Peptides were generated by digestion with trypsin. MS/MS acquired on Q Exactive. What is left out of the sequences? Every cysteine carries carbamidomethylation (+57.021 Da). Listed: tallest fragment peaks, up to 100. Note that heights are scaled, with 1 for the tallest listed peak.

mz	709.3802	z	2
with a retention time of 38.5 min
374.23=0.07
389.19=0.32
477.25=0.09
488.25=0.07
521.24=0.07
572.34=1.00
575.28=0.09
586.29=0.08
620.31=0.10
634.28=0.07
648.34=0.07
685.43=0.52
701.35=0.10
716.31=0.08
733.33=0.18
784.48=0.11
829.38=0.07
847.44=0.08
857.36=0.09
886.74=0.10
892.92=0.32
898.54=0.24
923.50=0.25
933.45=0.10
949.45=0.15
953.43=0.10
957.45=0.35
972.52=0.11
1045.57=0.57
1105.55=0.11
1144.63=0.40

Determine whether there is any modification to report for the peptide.
Yes. Modification entry: oxidation on M4.

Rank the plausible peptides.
{"SWVM[Oxidation]NVIPTINK": "firm, 99%"}

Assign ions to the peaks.
m/z 572.34: y5
m/z 634.28: b5
m/z 685.43: y6
m/z 716.31: b6-17
m/z 733.33: b6
m/z 784.48: y7
m/z 829.38: b7-17
m/z 898.54: y8
m/z 1045.57: y9
m/z 1144.63: y10

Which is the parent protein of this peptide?
Probable methyltransferase PMT14 (At4g18030, Q94EJ6), residues 482 to 493.

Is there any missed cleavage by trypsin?
Zero missed sites.

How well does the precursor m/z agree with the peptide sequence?
Error +1.6 ppm vs. calculated m/z 709.3790.